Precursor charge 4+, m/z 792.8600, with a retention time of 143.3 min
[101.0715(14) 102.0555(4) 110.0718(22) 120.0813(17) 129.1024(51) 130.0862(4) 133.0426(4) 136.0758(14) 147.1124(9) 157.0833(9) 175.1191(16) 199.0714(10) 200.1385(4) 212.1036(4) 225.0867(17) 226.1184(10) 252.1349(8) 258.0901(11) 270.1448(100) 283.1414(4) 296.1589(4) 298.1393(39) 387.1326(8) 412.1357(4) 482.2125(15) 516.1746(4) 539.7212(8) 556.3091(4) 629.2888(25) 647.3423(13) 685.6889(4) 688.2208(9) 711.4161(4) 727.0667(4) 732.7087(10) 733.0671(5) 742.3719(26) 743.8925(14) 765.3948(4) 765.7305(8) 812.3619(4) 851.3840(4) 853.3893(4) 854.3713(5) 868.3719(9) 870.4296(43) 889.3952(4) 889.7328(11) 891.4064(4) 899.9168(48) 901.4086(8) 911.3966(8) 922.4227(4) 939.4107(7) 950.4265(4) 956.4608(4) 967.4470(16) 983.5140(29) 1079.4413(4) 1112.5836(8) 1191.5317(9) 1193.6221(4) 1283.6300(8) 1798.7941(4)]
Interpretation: [Acetyl]-M[Oxidation]DVVGTGQC[Carbamidomethyl]HNIPC[Carbamidomethyl]EEGDKLQLFC[Carbamidomethyl]FR
Probability: 90%
Elemental formula: C133H206N38O44S4
Calculated monoisotopic mass: 3167.3933 Da
Explained intensity: 40%
Backbone bonds with an ion: 12 of 25
Protein: Gamma-interferon-inducible protein 16 (IFI16, Q16666)
Organism: Homo sapiens
Neutral mass: 3167.411 Da
Stretches of unproven order: M1-V3, G5-N11, C14-D18, C24-F25
Assigned peaks:
101.0715 imm Q
102.0555 imm E
110.0718 imm H
120.0813 imm F
133.0426 imm C(cam)
175.1191 y1
387.1326 int PC[Carbamidomethyl]E
482.2125 y3
516.1746 int PC[Carbamidomethyl]EE
556.3091 y8^2+
629.2888 y4
688.2208 int PC[Carbamidomethyl]EEGD
742.3719 y5
851.3840 y13^2+
870.4296 y6
889.3952 y22^3+
889.7328 y22^3+ isotope
891.4064 y14-NH3^2+
899.9168 y14^2+
922.4227 y23^3+
956.4608 y15^2+
983.5140 y7

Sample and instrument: Sampled organism(s): Homo sapiens. Experimental condition: material: peripheral blood mononuclear cells; treatment: untreated control; extract: nuclear proteins; method: Q Exactive LC-MS/MS. The digestion used trypsin. For these spectra the fragmentation method was HCD.